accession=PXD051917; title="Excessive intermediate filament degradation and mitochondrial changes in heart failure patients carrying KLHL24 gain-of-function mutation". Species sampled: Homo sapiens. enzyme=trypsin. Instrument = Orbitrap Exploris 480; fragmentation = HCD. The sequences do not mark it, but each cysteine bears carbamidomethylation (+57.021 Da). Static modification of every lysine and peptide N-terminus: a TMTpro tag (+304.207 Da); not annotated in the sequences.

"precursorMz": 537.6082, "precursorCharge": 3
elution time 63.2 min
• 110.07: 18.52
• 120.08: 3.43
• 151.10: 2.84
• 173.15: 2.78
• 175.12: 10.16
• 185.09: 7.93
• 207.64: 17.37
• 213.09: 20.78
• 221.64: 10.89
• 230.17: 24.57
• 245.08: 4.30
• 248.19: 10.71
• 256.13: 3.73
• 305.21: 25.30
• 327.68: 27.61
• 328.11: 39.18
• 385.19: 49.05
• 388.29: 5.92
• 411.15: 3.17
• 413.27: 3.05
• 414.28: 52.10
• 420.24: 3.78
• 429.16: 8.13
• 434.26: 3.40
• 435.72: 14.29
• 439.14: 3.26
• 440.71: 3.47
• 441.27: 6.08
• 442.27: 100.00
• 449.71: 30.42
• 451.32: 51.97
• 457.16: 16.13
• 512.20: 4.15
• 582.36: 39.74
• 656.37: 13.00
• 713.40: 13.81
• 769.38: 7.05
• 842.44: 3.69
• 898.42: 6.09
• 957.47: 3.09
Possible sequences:
#1 HPDDEMMK	99%
Formula: C56[13C]14H113N13[15N]4O21S2
Precursor error: -3.8 ppm
Bonds covered: 6 of 7
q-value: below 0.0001
Annotation:
y1: 451.32
y2: 582.36
y3: 713.40
y4: 842.44
y5: 957.47
b1: 442.27
b1(2+): 221.64
b3(2+): 327.68
b4: 769.38
b4(2+): 385.19
b5: 898.42
b5(2+): 449.71
b5-H2O(2+): 440.71
a1: 414.28
internal PD-CO: 185.09
internal PD: 213.09
internal DE: 245.08
internal PDD: 328.11
internal PDDE: 457.16
Imm-H: 110.07
intact tag: 305.21